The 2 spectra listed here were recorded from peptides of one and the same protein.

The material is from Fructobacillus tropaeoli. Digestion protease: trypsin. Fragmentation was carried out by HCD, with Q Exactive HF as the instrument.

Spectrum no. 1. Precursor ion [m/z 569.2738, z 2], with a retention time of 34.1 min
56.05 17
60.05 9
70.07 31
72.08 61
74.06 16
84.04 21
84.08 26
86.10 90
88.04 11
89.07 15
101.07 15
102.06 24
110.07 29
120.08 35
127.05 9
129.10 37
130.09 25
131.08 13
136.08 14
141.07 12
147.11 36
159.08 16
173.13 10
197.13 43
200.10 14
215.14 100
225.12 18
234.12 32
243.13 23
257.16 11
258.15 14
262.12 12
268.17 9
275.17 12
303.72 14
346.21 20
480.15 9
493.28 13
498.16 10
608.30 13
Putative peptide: ELASEDFAQK [firm, 99%]
Fragment annotation:
m/z 215.14: a2
m/z 86.10: L/I immonium
m/z 129.10: y1-H2O
m/z 147.11: y1
m/z 120.08: F immonium
m/z 84.08: K-NH3 immonium
m/z 130.09: y1-NH3
m/z 102.06: a1
m/z 243.13: b2
m/z 84.04: E-H2O immonium
m/z 346.21: y3
m/z 225.12: b2-H2O
m/z 159.08: internal-AS
m/z 101.07: Q immonium
m/z 258.15: y2-NH3
m/z 200.10: internal-AQ
m/z 131.08: internal-AS-CO
m/z 608.30: y5
m/z 493.28: y4
m/z 275.17: y2
m/z 141.07: internal-AS-H2O
m/z 88.04: D immonium
m/z 257.16: y2-H2O
m/z 60.05: S immonium

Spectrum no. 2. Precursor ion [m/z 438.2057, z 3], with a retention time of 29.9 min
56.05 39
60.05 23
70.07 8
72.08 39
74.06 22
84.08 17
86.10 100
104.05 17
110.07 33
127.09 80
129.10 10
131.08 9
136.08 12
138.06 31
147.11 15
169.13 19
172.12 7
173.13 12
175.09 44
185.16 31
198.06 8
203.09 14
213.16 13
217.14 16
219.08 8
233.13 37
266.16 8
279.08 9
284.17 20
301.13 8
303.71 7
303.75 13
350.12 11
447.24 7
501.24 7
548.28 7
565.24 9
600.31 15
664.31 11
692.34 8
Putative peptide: AMM(ox)ISAGSTYHK [good, 90%]; AM(ox)MISAGSTYHK [speculative, 10%]
The doubt is over which residue is modified.
Fragment annotation (top candidate):
m/z 86.10: L/I immonium
m/z 175.09: a2
m/z 110.07: H immonium
m/z 60.05: S immonium
m/z 74.06: y1²⁺
m/z 284.17: y2
m/z 104.05: M immonium
m/z 84.08: K-NH3 immonium
m/z 147.11: y1
m/z 203.09: b2
m/z 136.08: Y immonium
m/z 350.12: b3
m/z 129.10: y1-H2O
m/z 266.16: y2-H2O
m/z 692.34: y6
m/z 447.24: y3
m/z 548.28: y4

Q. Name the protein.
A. Ribosomal RNA large subunit methyltransferase H (rlmH, A0A3F3HAW4).

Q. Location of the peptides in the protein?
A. ELASEDFAQK (82-91), AMMISAGSTYHK (148-159).

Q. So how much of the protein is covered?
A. The peptides cover 22 of the 159 residues, i.e. 14%.